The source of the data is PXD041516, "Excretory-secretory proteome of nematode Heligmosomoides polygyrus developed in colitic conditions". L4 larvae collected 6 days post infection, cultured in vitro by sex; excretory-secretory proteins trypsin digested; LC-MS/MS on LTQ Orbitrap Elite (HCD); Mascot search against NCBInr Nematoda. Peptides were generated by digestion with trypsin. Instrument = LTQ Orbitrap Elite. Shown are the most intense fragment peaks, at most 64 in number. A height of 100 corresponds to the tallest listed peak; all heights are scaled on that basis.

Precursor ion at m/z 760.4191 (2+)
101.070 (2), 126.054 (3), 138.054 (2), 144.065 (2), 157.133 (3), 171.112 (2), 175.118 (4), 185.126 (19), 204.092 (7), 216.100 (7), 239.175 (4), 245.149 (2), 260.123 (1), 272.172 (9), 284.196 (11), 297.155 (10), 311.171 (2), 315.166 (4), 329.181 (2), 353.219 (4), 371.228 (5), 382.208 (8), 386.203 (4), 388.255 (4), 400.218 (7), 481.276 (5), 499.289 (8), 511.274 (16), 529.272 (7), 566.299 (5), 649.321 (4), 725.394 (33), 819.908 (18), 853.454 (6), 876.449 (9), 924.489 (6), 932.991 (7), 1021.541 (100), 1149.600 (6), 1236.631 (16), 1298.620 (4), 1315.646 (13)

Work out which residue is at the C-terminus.
Arginine (R).

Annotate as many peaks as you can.
175.118 = y1 +R | 272.172 = y2 +P | 529.272 = y5 +GAE | 725.394 = y7 +PV | 853.454 = y8 +Q | 924.489 = y9 +A | 1021.541 = y10 +P | 511.274 = y10++ | 1149.600 = y11 +Q | 1236.631 = y12 +S | 185.126 = b2 +IA | 284.196 = b3 +V | 371.228 = b4 +S | 499.289 = b5 +Q | 566.299 = y11-H2O++ | 353.219 = b4-H2O | 481.276 = b5-H2O | 157.133 = a2 | 171.112 = internal AV | 216.100 = internal SQ | 297.155 = internal QPA | 315.166 = internal VSQ | 382.208 = internal QPVG | 386.203 = internal AVSQ | 101.070 = Imm-Q

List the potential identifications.
- IAVSQPAQPVGAEPR (probable, 90%)

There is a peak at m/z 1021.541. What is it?
Ion y10 is the peak at m/z 1021.541: the last 10 residues (PAQPVGAEPR), charge 1+.